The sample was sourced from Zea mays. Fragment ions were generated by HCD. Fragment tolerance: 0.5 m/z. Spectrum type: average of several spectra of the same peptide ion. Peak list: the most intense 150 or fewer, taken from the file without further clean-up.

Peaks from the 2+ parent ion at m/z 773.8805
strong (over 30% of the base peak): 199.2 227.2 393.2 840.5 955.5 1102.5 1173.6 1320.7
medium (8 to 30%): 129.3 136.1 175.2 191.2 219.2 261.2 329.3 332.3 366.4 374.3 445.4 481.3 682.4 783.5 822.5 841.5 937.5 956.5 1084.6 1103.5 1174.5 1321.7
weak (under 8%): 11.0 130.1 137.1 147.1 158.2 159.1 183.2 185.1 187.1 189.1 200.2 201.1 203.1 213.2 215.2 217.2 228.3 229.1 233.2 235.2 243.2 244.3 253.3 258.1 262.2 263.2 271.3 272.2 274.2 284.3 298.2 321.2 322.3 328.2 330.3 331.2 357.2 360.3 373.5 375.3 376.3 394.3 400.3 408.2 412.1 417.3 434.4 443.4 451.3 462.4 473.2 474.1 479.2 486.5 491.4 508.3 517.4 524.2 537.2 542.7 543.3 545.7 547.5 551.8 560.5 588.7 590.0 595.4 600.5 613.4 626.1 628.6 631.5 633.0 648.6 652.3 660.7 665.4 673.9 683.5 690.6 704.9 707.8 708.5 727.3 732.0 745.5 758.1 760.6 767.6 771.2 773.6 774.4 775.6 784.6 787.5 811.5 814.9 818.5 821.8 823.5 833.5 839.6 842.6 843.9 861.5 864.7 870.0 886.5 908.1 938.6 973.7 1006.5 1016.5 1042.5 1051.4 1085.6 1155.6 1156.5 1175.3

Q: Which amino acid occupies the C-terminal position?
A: That is arginine (R).

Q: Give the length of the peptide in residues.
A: Residues: 14.

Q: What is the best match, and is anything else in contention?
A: LIFAFDGTSSDAFR, 99%

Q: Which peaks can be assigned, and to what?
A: [(175.2, "y1"), (322.3, "y2"), (393.2, "y3"), (508.3, "y4"), (595.4, "y5"), (682.4, "y6"), (783.5, "y7"), (840.5, "y8"), (955.5, "y9"), (1102.5, "y10"), (1173.6, "y11"), (1320.7, "y12"), (227.2, "b2"), (374.3, "b3"), (445.4, "b4"), (158.2, "y1-NH3"), (822.5, "y8-H2O"), (937.5, "y9-H2O"), (1084.6, "y10-H2O"), (1155.6, "y11-H2O"), (199.2, "a2"), (417.3, "a4"), (394.3, "y3 M+1"), (683.5, "y6 M+1"), (784.6, "y7 M+1"), (841.5, "y8 M+1"), (938.6, "y9-H2O M+1"), (956.5, "y9 M+1"), (1085.6, "y10-H2O M+1"), (1103.5, "y10 M+1"), (1174.5, "y11 M+1"), (1321.7, "y12 M+1")]

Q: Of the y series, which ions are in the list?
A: y1, y2, y3, y4, y5, y6, y7, y8, y9, y10, y11 and y12.